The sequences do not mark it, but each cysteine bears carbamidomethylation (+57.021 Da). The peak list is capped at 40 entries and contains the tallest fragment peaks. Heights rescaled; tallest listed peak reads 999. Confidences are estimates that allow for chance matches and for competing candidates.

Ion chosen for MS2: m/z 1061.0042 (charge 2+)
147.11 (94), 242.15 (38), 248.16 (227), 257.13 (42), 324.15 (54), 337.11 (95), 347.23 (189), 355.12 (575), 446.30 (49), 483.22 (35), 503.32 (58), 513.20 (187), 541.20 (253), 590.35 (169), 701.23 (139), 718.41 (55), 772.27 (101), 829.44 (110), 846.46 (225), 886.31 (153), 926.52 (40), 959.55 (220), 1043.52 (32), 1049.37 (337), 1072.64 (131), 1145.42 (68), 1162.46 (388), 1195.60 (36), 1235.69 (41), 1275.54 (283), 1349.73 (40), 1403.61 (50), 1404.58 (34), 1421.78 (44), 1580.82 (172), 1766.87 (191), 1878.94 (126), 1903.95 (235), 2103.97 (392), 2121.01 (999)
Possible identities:
1. CGHWCANYIIQQSGVVTK	99%
PTMs: only the fixed ones | Monoisotopic mass: 2119.9932 Da | Precursor mass error: +0.3 ppm | Cleavages seen: 16 of 17 | From protein: Adenosine kinase (NEMVEDRAFT_v1g163941, A7RXR7) | Neutral mass: 2119.994 Da | Order not fixed by the main ion series: C1-G2
Labelled peaks: {"147.11": "y1", "242.15": "int. IQ", "248.16": "y2", "257.13": "int. QQ", "324.15": "int. HW", "337.11": "b3-H2O", "347.23": "y3", "355.12": "b3", "446.30": "y4", "503.32": "y5", "513.20": "a4", "541.20": "b4", "590.35": "y6", "701.23": "b5", "718.41": "y7", "772.27": "b6", "829.44": "y8-NH3", "846.46": "y8", "886.31": "b7", "959.55": "y9", "1049.37": "b8", "1072.64": "y10", "1145.42": "b9-NH3", "1162.46": "b9", "1235.69": "y11", "1275.54": "b10", "1349.73": "y12", "1403.61": "b11", "1580.82": "y14", "1766.87": "y15", "1903.95": "y16", "2121.01": "parent"}

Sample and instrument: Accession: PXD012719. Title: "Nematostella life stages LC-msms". Material from Nematostella vectensis was analysed. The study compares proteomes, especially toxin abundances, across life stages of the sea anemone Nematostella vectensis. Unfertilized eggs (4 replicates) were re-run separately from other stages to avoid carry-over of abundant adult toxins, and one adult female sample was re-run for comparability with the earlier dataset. Protease: trypsin. The peptides were measured on Q Exactive. Fragment peaks have been charge-reduced to 1+ wherever their charge could be determined.